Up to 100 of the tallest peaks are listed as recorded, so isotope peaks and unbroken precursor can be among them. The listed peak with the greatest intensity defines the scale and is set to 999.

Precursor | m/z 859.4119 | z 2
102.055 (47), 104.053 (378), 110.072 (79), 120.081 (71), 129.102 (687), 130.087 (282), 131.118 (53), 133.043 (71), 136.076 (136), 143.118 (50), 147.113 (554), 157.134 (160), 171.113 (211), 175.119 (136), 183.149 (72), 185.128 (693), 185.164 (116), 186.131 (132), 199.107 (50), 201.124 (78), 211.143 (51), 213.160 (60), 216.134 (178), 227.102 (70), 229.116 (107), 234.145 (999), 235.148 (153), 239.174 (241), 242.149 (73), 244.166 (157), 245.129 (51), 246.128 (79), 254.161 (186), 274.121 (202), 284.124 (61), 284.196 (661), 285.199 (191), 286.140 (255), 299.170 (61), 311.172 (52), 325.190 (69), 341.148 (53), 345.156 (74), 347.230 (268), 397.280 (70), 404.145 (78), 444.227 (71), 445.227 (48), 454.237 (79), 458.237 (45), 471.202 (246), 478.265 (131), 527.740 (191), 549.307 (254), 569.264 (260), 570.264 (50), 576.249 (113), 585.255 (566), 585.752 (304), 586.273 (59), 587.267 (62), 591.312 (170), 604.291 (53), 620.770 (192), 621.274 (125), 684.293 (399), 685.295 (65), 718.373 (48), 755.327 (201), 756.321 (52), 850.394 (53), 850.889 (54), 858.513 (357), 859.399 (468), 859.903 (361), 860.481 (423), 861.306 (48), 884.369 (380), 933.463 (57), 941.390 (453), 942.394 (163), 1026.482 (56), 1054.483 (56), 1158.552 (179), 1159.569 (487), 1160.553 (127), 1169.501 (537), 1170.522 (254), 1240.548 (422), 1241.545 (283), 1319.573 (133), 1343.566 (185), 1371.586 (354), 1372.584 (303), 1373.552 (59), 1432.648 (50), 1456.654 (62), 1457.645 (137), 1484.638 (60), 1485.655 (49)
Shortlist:
1. RPAEDDAEGLDAMISK - confident
Modified residues: none
Calculated monoisotopic mass: 1716.7989 Da
Precursor error: +6.0 ppm
Intensity explained: 62%
Source protein: FK506-binding protein 4 (fkr-4, Q7SCN0)
Species: Neurospora crassa
Assignments: 102.055 immonium E, 104.053 immonium M, 129.102 y1-H2O, 130.087 y1-NH3, 143.118 int GL-CO, 147.113 y1, 171.113 int GL, 201.124 int IS, 216.134 y2-H2O, 229.116 int LD, 234.145 y2, 235.148 y2 isotope, 245.129 int MI, 254.161 b2, 286.140 int GLD, 347.230 y3, 454.237 b4, 471.202 b9^2, 478.265 y4, 527.740 b10^2, 549.307 y5, 569.264 b5, 570.264 b5 isotope, 576.249 b11-H2O^2, 585.255 b11^2, 585.752 b11^2 isotope, 620.770 b12^2, 621.274 b12^2 isotope, 684.293 b6, 685.295 b6 isotope, 755.327 b7, 850.394 prec-H2O^2, 850.889 prec-H2O^2 isotope, 859.399 prec^2, 859.903 prec^2 isotope, 884.369 b8, 941.390 b9, 942.394 b9 isotope, 1026.482 a10, 1054.483 b10, 1169.501 b11, 1240.548 b12, 1241.545 b12 isotope, 1371.586 b13, 1372.584 b13 isotope, 1484.638 b14

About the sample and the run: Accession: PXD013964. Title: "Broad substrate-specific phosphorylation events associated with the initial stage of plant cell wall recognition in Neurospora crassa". Sample from Neurospora crassa. Sample conditions: strain: FGSC 2489; genotype: wild type; medium: Vogel's salts, pre-grown on 2% sucrose; treatment: glucomannodextrins; dose: 2 mM; time: 2 minute. The protease here was trypsin. Instrument for these spectra: Q Exactive.